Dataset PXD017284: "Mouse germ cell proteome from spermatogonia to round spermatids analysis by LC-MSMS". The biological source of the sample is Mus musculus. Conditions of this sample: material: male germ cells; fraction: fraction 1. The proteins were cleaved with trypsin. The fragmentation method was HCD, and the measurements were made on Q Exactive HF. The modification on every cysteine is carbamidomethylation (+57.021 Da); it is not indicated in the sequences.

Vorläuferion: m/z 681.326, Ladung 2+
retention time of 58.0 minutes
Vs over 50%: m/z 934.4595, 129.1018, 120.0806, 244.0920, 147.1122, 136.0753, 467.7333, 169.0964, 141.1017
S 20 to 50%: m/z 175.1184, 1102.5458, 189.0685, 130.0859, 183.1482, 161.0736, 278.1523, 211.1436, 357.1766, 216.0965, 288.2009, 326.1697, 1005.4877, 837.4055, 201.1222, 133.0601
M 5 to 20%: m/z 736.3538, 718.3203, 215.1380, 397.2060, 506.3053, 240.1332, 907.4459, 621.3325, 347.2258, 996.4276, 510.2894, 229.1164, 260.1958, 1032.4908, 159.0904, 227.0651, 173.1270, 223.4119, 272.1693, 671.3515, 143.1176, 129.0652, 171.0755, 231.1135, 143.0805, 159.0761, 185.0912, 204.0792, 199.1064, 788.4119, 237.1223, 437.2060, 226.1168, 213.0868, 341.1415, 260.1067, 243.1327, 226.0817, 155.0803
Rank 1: GMAPAPTDDLFAR, 0.99
Modifications: none
Calculated monoisotopic mass: 1360.6445 Da
Explained intensity: 34%
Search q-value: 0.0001
From protein: Signal-induced proliferation-associated protein 1 (Sipa1, P46062)
Location: 12-24
Taxon: Mus musculus
Measured neutral mass: 1360.637 Da
Residues the ladder does not order: G1-M2, L10-A12
Annotated peaks:
| m/z | ion |
|---|---|
| 175.1184 | y1 |
| 506.3053 | y4 |
| 621.3325 | y5 |
| 736.3538 | y6 |
| 837.4055 | y7 |
| 934.4595 | y8 |
| 467.7333 | y8++ |
| 1005.4877 | y9 |
| 1102.5458 | y10 |
| 189.0685 | b2 |
| 260.1067 | b3 |
| 161.0736 | a2 |
| 240.1332 | int APA |
| 120.0806 | immonium F |